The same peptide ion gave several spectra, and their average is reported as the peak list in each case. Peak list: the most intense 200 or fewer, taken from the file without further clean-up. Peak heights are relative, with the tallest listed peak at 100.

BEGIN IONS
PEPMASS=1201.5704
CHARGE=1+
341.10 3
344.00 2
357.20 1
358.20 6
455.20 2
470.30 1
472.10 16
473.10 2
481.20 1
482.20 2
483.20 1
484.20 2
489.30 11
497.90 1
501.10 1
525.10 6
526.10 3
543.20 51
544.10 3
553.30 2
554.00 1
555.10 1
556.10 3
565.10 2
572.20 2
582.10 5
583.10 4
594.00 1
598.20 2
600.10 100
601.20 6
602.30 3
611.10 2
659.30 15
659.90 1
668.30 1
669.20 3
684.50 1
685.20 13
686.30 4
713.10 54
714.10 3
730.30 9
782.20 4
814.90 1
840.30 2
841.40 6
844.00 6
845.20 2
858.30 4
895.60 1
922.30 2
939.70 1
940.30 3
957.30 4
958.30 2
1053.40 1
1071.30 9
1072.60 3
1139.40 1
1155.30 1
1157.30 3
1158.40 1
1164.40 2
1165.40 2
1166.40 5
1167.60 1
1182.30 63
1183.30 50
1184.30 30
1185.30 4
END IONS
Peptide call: C[+39.9949]TVQAGLMNPK
Certainty: confident
Could also be: nothing close
PTMs: cyclised carbamidomethylation on C1
Theoretical neutral mass: 1200.5631 Da
Bonds covered: 4 of 10
Protein match: RutC family protein YoaB (yoaB, P0AEB7)
Peak assignments: y4 at 489.30, y6 at 659.30, y7 at 730.30, b5 at 543.20, b6 at 600.10, b7 at 713.10, b5-18 at 525.10, a7 at 685.20, b4 or y4-17 at 472.10, b5-18+i at 526.10, b5+i at 544.10, b6+i at 601.20, b7+i at 714.10

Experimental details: Organism of origin: Escherichia coli. Fragmentation = CID. MS2 resolution: low (0.5 m/z tolerance).